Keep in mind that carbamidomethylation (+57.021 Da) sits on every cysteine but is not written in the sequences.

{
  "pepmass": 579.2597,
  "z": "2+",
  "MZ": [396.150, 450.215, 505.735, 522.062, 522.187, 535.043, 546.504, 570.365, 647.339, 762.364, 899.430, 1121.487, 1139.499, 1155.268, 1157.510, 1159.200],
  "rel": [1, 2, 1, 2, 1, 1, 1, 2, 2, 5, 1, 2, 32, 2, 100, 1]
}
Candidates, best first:
1) EEHDK[hydroxyisobutyryl]EER (confidence 0.35)
2) something else (confidence 0.65)
Fragment ions:
647.339,y4
762.364,y5
899.430,y6
450.215,y6^2
396.150,b3
505.735,y7-H2O^2
1157.510,precursor

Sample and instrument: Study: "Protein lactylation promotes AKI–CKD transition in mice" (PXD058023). The sample is from Mus musculus. Sample details: material: kidney. For digestion, trypsin was used. Acquired on timsTOF Pro. Fragment m/z values are singly charged equivalents where a charge could be assigned, and as recorded otherwise.